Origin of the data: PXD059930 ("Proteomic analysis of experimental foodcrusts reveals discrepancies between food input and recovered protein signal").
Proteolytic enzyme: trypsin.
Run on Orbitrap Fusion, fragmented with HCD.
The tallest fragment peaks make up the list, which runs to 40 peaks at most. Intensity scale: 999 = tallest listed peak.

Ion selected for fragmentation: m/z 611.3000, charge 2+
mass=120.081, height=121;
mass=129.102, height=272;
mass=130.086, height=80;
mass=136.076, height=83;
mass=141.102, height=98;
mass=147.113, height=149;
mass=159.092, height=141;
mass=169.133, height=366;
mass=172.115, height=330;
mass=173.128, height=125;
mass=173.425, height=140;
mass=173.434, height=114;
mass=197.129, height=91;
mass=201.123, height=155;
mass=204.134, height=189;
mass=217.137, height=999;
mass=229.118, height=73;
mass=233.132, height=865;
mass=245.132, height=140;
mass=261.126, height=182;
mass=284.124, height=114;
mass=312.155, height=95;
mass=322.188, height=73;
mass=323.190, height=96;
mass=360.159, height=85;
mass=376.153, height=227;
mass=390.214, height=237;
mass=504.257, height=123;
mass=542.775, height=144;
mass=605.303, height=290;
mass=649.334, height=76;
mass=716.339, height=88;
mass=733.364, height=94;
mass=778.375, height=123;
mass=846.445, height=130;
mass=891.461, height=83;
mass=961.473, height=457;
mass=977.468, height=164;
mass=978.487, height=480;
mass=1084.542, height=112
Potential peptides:
1. M[Oxidation]IDLQTNWGK (almost certain, 99%)
Monoisotopic mass: 1220.5860 Da
Cleavages seen: 8 of 9
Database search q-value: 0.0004
Species: Beta vulgaris
Precursor neutral mass: 1220.585 Da
Order taken from the database: M1-I2
Assigned peaks:
mass=120.081, height=121 (?);
mass=129.102, height=272 (y1-H2O);
mass=130.086, height=80 (y1-NH3);
mass=136.076, height=83 (?);
mass=141.102, height=98 (?);
mass=147.113, height=149 (y1);
mass=159.092, height=141 (W immonium);
mass=169.133, height=366 (?);
mass=172.115, height=330 (?);
mass=173.128, height=125 (?);
mass=173.425, height=140 (?);
mass=173.434, height=114 (?);
mass=197.129, height=91 (b2-CH4SO);
mass=201.123, height=155 (ID-CO internal);
mass=204.134, height=189 (y2);
mass=217.137, height=999 (?);
mass=229.118, height=73 (ID internal);
mass=233.132, height=865 (a2);
mass=245.132, height=140 (?);
mass=261.126, height=182 (b2);
mass=284.124, height=114 (?);
mass=312.155, height=95 (b3-CH4SO);
mass=322.188, height=73 (?);
mass=323.190, height=96 (?);
mass=360.159, height=85 (?);
mass=376.153, height=227 (b3);
mass=390.214, height=237 (y3);
mass=504.257, height=123 (y4);
mass=542.775, height=144 (?);
mass=605.303, height=290 (y5);
mass=649.334, height=76 (?);
mass=716.339, height=88 (y6-NH3);
mass=733.364, height=94 (y6);
mass=778.375, height=123 (?);
mass=846.445, height=130 (y7);
mass=891.461, height=83 (?);
mass=961.473, height=457 (y8);
mass=977.468, height=164 (?);
mass=978.487, height=480 (?);
mass=1084.542, height=112 (?)